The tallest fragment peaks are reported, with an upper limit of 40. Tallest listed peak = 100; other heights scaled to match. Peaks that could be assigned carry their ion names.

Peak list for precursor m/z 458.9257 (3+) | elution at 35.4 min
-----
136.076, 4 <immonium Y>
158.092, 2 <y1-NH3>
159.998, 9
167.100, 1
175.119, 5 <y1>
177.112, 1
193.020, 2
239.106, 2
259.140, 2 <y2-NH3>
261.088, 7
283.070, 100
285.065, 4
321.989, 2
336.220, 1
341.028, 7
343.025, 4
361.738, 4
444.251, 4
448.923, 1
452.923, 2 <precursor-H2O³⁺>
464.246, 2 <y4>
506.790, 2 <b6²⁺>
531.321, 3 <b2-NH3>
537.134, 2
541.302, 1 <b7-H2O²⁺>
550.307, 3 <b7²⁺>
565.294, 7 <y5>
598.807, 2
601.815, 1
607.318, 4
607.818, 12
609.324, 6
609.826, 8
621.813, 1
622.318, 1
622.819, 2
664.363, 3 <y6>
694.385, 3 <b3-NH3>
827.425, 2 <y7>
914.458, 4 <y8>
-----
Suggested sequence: (tmtpro)-RSYVTTSTR
Probability correct: 99%
Mods: a TMTpro tag on the N-terminus | Precursor mass error: -2.5 ppm | Bonds covered: 8 of 8 | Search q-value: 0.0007 | Source protein: Vimentin (VIM, P08670) | Precursor neutral mass: 1373.755 Da | Order not shown by the fragments: none

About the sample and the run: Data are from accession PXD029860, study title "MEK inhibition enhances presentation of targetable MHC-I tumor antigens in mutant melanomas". The sample comes from Homo sapiens. Conditions of this sample: strain: IPC-298; material: melanoma cells. For digestion, trypsin was used. MS/MS on Orbitrap Exploris 480, fragmentation by HCD.